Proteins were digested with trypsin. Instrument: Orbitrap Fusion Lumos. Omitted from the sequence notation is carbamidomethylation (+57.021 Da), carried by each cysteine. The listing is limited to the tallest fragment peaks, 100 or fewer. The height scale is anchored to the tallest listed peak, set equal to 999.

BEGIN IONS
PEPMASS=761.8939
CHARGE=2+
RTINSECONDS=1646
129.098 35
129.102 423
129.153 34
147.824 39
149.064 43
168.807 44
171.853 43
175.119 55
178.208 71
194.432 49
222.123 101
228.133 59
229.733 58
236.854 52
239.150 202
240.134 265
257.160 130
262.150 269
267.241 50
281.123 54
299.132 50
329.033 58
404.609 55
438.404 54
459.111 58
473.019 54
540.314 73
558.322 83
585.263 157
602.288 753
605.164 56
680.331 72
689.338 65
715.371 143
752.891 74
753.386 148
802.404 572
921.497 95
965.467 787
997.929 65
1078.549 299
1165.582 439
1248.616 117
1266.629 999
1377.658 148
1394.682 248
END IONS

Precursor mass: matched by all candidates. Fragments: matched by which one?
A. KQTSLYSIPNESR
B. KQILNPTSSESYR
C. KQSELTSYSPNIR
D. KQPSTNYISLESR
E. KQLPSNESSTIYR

A; KQTSLYSIPNESR. The b and y ion matches total 13 for A, 4 for B, 4 for C, 5 for D and 4 for E.

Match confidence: 0.99
Fragment annotation: y1 175.119; y2 262.150; y5 602.288; y6 715.371; y7 802.404; y8 965.467; y9 1078.549; y10 1165.582; y11 1266.629; y12 1394.682; b2 257.160; b5 558.322; b8 921.497; y5-NH3 585.263; y11-H2O 1248.616; y12-NH3 1377.658; y12-NH3(2+) 689.338; b2-H2O 239.150; b2-NH3 240.134; b5-H2O 540.314; precursor-H2O(2+) 752.891; precursor-NH3(2+) 753.386